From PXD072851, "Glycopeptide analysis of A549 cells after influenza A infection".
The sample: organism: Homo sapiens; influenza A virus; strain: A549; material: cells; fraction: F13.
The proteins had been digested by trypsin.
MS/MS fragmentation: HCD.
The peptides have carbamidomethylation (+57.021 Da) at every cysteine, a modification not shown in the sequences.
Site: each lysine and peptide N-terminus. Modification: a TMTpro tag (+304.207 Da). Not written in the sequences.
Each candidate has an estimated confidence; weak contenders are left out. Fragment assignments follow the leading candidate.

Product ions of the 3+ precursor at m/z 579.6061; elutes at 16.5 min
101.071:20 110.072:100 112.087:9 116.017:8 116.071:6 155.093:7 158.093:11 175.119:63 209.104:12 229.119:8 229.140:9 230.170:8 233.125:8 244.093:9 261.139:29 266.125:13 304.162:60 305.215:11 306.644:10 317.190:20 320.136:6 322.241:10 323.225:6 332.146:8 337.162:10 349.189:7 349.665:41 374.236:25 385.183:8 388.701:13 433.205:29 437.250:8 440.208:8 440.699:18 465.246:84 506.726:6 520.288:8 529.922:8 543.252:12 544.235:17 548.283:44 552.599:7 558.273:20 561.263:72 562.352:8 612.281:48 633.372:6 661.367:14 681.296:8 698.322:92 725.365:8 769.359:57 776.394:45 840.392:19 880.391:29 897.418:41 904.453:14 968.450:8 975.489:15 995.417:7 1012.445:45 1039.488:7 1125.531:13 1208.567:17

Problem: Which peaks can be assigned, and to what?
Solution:
y1 175.119
y2 304.162
y3 433.205
y4 561.263
y5 698.322
y5^2 349.665
y6 769.359
y6^2 385.183
y7 897.418
y8 1012.445
y8^2 506.726
y9 1125.531
b1 465.246
b2 612.281
b3 725.365
b4 840.392
b5 968.450
b6 1039.488
y1-NH3 158.093
y4-H2O 543.252
y4-NH3 544.235
y5-NH3 681.296
y7-NH3 880.391
y7-H2O^2 440.208
y7-NH3^2 440.699
y8-NH3 995.417
y10-CH4SO 1208.567
b2-CH4SO 548.283
b3-CH4SO 661.367
b4-CH4SO 776.394
b5-CH4SO 904.453
b6-CH4SO 975.489
a1 437.250
prec-CH4SO^3 558.273
internal-AH 209.104
internal-ID 229.119
internal-DQ 244.093
internal-HQ 266.125
internal-QAH 337.162
imm Q 101.071
imm H 110.072
imm R-NH3 112.087
intact tag 305.215

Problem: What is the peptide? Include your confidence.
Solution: {"CM(ox)IDQAHQEER": 0.99}

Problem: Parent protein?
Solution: Eukaryotic translation initiation factor 3 subunit K (EIF3K, Q9UBQ5, Homo sapiens), residues 87 to 97.

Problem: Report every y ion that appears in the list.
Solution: y1, y2, y3, y4, y5, y6, y7, y8 and y9.